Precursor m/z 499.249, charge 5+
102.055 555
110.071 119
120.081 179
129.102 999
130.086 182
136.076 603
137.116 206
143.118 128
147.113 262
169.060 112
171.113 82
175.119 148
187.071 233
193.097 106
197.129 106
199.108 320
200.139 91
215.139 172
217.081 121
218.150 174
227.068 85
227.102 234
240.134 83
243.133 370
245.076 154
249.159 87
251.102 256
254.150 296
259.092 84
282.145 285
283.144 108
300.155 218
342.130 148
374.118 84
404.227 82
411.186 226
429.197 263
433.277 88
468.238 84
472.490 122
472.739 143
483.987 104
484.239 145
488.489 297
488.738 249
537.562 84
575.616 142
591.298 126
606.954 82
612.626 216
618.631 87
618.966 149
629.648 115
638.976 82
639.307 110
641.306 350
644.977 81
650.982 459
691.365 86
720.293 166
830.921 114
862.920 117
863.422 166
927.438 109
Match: EGLELPEDEEEKKKM[Oxidation]EESKAK, 99%
Formula: C104H174N26O42S; Organism: Homo sapiens
What each peak is: 102.055 a1, 129.102 y1-H2O, 130.086 y1-NH3, 147.113 y1, 169.060 b2-H2O, 187.071 b2, 200.139 y2-H2O, 218.150 y2, 282.145 b3-H2O, 300.155 b3, 342.130 internal-PED, 374.118 internal-EDE, 411.186 b4-H2O, 429.197 b4, 433.277 y4, 575.616 y14^3, 618.631 y15^3, 618.966 y15^3 13C, 650.982 y16^3, 691.365 y6, 830.921 y14-CH4SO^2, 862.920 y14^2, 863.422 y14^2 13C, 927.438 y15^2

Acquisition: organism=Homo sapiens. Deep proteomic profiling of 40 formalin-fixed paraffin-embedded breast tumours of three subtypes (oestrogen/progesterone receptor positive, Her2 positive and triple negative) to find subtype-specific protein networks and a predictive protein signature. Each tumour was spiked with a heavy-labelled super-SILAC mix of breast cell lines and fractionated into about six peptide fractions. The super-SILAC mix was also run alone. Recorded for this sample: material: breast tumour tissue (FFPE) spiked with super-SILAC mix. The peptides come from proteins digested with trypsin. Ion dissociation was performed by HCD.